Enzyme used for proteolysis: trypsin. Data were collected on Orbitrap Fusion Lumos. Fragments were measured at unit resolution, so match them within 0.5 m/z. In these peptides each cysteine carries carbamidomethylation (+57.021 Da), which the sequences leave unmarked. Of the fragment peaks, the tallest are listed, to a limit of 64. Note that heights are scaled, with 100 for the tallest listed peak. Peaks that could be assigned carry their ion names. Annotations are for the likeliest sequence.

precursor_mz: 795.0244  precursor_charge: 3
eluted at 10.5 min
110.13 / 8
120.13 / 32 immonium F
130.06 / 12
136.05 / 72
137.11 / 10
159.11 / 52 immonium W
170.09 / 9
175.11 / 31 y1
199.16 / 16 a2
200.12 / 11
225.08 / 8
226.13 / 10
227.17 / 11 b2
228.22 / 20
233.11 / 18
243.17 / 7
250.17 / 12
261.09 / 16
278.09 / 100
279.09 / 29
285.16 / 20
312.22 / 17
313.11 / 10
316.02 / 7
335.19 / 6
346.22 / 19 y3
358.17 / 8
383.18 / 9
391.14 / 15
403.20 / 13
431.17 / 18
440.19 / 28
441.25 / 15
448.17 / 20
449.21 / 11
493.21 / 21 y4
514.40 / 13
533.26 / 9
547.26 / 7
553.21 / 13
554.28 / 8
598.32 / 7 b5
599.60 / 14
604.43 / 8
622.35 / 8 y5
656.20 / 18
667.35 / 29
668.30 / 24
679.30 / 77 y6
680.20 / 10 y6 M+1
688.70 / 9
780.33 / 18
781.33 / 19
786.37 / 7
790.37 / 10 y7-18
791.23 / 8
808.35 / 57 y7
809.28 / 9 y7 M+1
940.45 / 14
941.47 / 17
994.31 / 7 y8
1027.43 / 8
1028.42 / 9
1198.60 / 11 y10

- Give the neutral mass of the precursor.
  First m/z − 1.00728, then × 3: 2382.051 Da.

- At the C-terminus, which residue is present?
  That is arginine (R).

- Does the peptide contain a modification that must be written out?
  None to report.

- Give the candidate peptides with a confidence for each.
  ILNKENQDDDGFWEGEFNGR
Certainty: 0.99

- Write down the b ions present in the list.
  b2 and b5.

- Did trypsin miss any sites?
  Count: 1. Location: after K4.